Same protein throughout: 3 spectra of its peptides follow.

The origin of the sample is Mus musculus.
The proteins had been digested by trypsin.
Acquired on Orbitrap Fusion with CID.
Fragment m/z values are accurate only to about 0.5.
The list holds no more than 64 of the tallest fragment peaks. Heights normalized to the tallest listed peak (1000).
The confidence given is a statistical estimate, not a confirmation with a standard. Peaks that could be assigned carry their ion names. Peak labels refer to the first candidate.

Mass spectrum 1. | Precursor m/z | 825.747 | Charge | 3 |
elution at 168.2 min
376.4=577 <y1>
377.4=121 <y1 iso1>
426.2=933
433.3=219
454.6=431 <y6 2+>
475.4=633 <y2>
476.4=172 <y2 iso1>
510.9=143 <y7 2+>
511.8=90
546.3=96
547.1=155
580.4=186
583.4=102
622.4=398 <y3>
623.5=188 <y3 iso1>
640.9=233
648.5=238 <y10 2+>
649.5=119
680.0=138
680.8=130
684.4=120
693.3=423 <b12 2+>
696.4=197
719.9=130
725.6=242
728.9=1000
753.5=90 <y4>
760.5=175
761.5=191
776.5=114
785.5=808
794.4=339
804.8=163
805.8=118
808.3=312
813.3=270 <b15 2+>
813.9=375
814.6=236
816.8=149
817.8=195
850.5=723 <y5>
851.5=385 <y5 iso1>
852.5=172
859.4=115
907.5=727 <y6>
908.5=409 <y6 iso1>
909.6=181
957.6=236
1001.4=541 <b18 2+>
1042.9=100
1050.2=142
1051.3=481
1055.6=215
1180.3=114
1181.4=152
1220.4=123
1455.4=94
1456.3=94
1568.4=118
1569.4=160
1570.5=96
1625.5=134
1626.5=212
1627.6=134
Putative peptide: FC[Carbamidomethyl]VSDTENNLGFALGPMFVK[TMT6plex] - 99%

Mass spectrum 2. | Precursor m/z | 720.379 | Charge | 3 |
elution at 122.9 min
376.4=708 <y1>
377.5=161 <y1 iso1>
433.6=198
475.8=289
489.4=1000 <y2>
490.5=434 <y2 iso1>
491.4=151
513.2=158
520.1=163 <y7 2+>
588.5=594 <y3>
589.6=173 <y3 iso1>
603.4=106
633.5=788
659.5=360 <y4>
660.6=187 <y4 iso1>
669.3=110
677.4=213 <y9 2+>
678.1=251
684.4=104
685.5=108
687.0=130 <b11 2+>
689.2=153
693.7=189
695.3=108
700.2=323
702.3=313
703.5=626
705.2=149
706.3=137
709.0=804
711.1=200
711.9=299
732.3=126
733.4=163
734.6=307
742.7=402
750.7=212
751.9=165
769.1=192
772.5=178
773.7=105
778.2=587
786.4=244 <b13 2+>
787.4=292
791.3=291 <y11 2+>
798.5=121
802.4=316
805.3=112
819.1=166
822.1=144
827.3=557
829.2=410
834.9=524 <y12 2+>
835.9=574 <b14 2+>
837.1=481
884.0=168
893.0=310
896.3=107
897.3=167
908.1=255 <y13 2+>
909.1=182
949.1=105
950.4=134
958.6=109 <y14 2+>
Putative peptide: WGTFSNLWEHNQAVIK[TMT6plex] - 99%

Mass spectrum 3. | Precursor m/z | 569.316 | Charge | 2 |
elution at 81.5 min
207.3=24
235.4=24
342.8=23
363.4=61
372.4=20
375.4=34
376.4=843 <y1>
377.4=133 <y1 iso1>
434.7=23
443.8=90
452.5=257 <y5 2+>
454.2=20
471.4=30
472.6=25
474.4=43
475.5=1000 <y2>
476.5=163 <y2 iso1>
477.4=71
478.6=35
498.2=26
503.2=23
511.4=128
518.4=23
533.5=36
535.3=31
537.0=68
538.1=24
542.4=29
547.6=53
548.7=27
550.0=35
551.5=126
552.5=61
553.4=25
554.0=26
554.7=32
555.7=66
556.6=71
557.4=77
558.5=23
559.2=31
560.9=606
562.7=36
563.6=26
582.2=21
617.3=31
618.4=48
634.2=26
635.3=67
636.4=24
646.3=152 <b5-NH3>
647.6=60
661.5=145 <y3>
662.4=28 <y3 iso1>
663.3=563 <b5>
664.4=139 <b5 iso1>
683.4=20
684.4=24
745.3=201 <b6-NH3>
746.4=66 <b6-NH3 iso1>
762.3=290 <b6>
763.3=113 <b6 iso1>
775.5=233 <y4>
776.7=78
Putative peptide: AYQNWVK[TMT6plex] - 99%

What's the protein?
Endothelin-converting enzyme 1 (Ece1, Q4PZA2).

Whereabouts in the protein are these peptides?
WGTFSNLWEHNQAVIK (145-160), FCVSDTENNLGFALGPMFVK (433-452), AYQNWVK (680-686).

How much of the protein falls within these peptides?
Sequence coverage: 43/769 residues, 6%.